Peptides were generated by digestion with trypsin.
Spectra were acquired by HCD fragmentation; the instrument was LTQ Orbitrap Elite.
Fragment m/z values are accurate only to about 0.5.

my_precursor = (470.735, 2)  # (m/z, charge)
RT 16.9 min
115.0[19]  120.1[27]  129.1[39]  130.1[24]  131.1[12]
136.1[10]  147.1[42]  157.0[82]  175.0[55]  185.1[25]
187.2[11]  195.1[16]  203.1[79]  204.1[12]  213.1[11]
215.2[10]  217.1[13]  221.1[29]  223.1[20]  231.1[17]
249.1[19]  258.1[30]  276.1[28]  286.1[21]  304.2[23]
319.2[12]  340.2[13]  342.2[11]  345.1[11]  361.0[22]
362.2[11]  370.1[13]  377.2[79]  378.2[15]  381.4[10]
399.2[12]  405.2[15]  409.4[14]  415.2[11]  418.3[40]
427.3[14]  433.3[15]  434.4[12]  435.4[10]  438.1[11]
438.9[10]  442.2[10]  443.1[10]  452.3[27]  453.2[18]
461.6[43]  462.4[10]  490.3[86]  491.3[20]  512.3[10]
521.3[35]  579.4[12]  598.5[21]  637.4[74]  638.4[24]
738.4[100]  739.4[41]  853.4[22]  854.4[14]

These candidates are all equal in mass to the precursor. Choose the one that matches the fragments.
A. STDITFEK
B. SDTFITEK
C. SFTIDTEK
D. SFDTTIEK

Which one? B, SDTFITEK. Match counts for b and y ions: 7 for A, 12 for B, 5 for C and 5 for D.

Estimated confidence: very high, 99%
Peak assignments:
y1 147.1
y3 377.2
y4 490.3
y5 637.4
y5²⁺ 319.2
y6 738.4
y7 853.4
y7²⁺ 427.3
b2 203.1
b3 304.2
y1-H2O 129.1
y2-H2O 258.1
b2-H2O 185.1
b3-H2O 286.1
b4-H2O 433.3
a2 175.0
y2 or a3 276.1
precursor-H2O²⁺ 461.6
immonium F 120.1
y3+i 378.2
y4+i 491.3
y5+i 638.4
y6+i 739.4
y7+i 854.4